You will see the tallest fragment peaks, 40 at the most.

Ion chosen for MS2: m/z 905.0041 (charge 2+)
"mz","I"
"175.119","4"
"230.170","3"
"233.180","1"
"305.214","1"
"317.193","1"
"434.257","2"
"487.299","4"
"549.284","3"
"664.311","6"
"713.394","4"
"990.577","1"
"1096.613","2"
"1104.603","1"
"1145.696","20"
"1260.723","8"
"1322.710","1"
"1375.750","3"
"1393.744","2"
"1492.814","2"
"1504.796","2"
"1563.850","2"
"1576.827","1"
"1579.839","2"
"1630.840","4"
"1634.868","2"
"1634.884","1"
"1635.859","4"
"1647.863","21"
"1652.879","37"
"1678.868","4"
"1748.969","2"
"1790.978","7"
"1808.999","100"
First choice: [TMTpro]-EDDK[TMTpro]PEAVAAR (99%)
Mass error: +0.6 ppm
Intensity explained: 65%
Bond coverage: 9 of 10
Protein: Adenylate kinase 4, mitochondrial (AK4, A0A9F2QXL5)
Protein positions: 160-170
Protein's organism: Python bivittatus
Fragment annotation:
  175.119 y1
  305.214 intact tag
  317.193 y3
  434.257 b1
  487.299 y5
  549.284 b2
  664.311 b3
  713.394 y7
  1096.613 b4
  1145.696 y8
  1260.723 y9
  1322.710 b6
  1375.750 y10
  1393.744 b7
  1492.814 b8
  1563.850 b9
  1634.884 b10
  1808.999 p

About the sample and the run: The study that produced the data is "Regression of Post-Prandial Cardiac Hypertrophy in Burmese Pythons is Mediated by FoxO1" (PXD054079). The sample material stems from Python bivittatus. Sample conditions: material: heart ventricle tissue; mixed: pooled feeding timepoints (TMT multiplex). Digestion protease: trypsin. The instrument in this experiment was Q Exactive HF-X. Fragments with a clear isotope pattern were recalculated as singly charged ions.